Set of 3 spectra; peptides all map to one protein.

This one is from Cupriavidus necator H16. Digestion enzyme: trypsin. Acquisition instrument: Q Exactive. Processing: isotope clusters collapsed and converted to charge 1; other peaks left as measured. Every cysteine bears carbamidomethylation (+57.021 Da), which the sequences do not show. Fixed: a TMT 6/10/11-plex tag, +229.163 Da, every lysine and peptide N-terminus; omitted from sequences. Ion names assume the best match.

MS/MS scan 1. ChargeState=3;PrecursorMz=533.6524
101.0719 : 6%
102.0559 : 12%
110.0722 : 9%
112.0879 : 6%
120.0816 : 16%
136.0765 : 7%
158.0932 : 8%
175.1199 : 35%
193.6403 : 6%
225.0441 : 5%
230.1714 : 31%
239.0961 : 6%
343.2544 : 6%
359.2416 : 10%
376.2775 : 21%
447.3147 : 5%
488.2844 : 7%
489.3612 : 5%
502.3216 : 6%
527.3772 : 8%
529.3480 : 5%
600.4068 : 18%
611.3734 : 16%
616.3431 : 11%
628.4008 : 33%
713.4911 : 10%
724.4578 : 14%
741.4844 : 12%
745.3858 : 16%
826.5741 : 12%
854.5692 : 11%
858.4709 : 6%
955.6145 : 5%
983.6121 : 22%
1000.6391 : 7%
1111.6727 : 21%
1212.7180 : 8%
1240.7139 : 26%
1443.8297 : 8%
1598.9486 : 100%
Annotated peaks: 175.1199 y1, 359.2416 y3, 488.2844 y4, 616.3431 y5, 745.3858 y6, 858.4709 y7, 193.6403 b1 2+, 628.4008 b3, 741.4844 b4, 854.5692 b5, 983.6121 b6, 1111.6727 b7, 1240.7139 b8, 158.0932 y1-NH3, 611.3734 b3-NH3, 724.4578 b4-NH3, 600.4068 a3, 713.4911 a4, 826.5741 a5, 955.6145 a6, 1212.7180 a8, 1598.9486 parent, 101.0719 Q immonium, 102.0559 E immonium, 112.0879 R-NH3 immonium, 230.1714 cleaved tag
Shortlist:
* RLELIEQEIAR 0.99

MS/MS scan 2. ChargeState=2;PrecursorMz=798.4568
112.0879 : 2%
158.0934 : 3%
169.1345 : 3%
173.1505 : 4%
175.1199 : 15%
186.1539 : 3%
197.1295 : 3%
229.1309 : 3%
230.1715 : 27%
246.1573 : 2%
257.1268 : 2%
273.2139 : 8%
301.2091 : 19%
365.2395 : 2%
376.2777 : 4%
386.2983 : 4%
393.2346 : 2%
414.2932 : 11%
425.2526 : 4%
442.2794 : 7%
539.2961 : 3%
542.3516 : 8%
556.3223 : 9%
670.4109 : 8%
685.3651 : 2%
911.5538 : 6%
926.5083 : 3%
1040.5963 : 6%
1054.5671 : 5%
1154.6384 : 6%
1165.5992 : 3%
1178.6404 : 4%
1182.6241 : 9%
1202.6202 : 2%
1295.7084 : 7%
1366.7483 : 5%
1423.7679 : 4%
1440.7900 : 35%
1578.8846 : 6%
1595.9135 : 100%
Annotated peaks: 175.1199 y1, 246.1573 y2, 442.2794 y4, 556.3223 y5, 685.3651 y6, 926.5083 y8, 1054.5671 y9, 1182.6241 y10, 1295.7084 y11, 301.2091 b1, 414.2932 b2, 542.3516 b3, 670.4109 b4, 911.5538 b6, 1040.5963 b7, 1154.6384 b8, 158.0934 y1-NH3, 229.1309 y2-NH3, 425.2526 y4-NH3, 539.2961 y5-NH3, 1165.5992 y10-NH3, 273.2139 a1, 386.2983 a2, 1595.9135 parent, 169.1345 int PV-CO, 197.1295 int PV, 257.1268 int QQ, 112.0879 R-NH3 immonium, 230.1715 cleaved tag
Shortlist:
* AIQQQIENPVAR 0.99

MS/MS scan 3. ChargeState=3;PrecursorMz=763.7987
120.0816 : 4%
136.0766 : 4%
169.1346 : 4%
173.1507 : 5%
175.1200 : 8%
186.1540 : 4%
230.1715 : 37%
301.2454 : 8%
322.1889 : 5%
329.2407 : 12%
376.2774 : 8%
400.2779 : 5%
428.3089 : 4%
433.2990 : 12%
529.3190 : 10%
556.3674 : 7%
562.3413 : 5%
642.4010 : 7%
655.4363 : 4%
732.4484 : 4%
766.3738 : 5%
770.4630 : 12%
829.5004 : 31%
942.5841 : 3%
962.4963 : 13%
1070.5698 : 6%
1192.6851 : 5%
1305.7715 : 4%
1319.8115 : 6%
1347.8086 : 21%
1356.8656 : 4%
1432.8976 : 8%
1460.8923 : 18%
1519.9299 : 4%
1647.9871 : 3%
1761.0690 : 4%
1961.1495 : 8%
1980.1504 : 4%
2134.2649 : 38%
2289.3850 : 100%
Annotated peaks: 376.2774 y1, 433.2990 y2, 562.3413 y3, 732.4484 y5, 829.5004 y6, 942.5841 y7, 1356.8656 y9, 1519.9299 y10, 1647.9871 y11, 1761.0690 y12, 1961.1495 y14, 329.2407 b1, 400.2779 b2, 529.3190 b3, 642.4010 b4, 770.4630 b5, 1347.8086 b8, 1460.8923 b9, 301.2454 a1, 1319.8115 a8, 1432.8976 a9, 2289.3850 parent, 136.0766 Y immonium, 230.1715 cleaved tag
Shortlist:
* VAELQYGKLPGLEGK 0.99

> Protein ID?
Chaperone protein ClpB (clpB1, Q0K9H5).

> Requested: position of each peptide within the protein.
RLELIEQEIAR (439-449), VAELQYGKLPGLEGK (497-511), AIQQQIENPVAR (822-833).

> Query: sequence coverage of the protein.
The covered part amounts to 38 of 862 residues (4%).